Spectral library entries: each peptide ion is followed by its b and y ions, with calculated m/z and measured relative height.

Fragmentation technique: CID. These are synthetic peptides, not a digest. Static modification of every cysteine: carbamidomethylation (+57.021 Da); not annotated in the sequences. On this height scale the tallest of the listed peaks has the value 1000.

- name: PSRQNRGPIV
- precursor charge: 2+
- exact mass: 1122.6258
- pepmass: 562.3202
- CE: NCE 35
185.092:51(b2) 231.170:70(y2) 328.198:104(y6++) 328.223:104(y3)
341.193:470(b3) 370.202:1000(b6++) 385.245:594(y4) 398.712:556(b7++)
447.239:312(b8++) 469.252:247(b4) 470.278:511(y8++) 513.794:441(y9++)
583.295:277(b5) 655.389:323(y6) 739.396:500(b6) 783.447:757(y7)
796.417:116(b7) 893.470:35(b8) 939.548:16(y8) 1006.554:12(b9)
$$$$

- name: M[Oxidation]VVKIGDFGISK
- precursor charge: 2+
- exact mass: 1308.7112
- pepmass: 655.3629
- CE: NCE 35
234.145:129(y2) 247.111:120(b2) 322.694:1(b6++) 346.180:290(b3)
347.229:39(y3) 362.187:7(y7++) 380.207:3(b7++) 404.250:36(y4)
453.741:15(b8++) 474.274:72(b4) 482.252:19(b9++) 482.777:95(y9++)
532.311:152(y10++) 551.319:1000(y5) 581.845:53(y11++) 582.310:91(b11++)
587.359:218(b5) 644.380:52(b6) 666.346:54(y6) 723.367:573(y7)
759.407:761(b7) 836.451:466(y8) 906.475:27(b8) 963.497:77(b9)
964.546:425(y9) 1063.615:287(y10) 1076.581:177(b10) 1162.683:44(y11)
1163.613:73(b11)
$$$$

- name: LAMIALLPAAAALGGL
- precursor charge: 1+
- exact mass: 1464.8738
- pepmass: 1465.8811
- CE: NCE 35
429.253:36(b4) 500.290:59(b5) 501.303:59(y6) 572.340:26(y7)
613.374:246(b6) 643.377:84(y8) 726.458:270(b7) 740.430:1000(y9)
823.511:93(b8) 853.514:333(y10) 894.548:130(b9) 965.585:129(b10)
966.598:339(y11) 1036.622:504(b11) 1037.635:850(y12) 1107.659:907(b12)
1150.719:276(y13) 1220.744:692(b13) 1277.765:650(b14) 1281.760:19(y14)
1334.786:438(b15) 1352.797:147(y15)
$$$$